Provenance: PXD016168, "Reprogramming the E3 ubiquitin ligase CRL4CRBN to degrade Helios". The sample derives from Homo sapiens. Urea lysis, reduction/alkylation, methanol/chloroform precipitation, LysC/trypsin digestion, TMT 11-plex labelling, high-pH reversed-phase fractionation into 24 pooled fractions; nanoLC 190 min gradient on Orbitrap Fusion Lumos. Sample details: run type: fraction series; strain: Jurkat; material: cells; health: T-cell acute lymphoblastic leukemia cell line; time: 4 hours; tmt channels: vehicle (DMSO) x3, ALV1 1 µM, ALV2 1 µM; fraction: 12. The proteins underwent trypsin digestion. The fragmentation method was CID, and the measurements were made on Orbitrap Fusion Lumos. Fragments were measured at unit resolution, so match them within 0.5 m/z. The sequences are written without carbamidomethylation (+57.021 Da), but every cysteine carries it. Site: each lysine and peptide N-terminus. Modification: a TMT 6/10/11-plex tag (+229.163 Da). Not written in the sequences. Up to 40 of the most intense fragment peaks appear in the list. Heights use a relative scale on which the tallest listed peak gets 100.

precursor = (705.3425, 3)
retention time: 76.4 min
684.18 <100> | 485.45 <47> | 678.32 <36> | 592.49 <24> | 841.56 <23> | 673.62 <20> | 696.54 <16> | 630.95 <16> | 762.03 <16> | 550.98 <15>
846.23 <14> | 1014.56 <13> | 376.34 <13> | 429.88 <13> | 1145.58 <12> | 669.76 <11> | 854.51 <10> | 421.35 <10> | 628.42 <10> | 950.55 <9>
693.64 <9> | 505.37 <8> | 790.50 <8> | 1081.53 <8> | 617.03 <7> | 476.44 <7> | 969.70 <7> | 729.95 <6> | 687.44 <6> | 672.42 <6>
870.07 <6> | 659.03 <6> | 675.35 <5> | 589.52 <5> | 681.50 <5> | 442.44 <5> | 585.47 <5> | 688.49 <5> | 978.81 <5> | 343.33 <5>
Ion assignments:
b1: 343.33
y1: 376.34
b5++: 421.35
b2: 442.44
b6-H2O++: 476.44
b6++: 485.45
y2: 505.37
b7++: 550.98
b3: 589.52
y3: 592.49
y8-H2O++: 628.42
b8++: 630.95
b10++: 762.03
b5: 841.56
y5: 854.51
b12++: 870.07
b6: 969.70
y6: 1014.56
y7: 1145.58
Matches: {"LVFDHQMCM(ox)DSEK": "99%"}
Elemental formula: C84[13C]8H146N20[15N]2O28S3; Theoretical neutral mass: 2113.0048 Da; Mass error: +0.4 ppm; Protein match: Muskelin (MKLN1, Q9UL63); Protein's organism: Homo sapiens; Observed mass: 2113.006 Da; Order taken from the database: D4-H5, M9-D10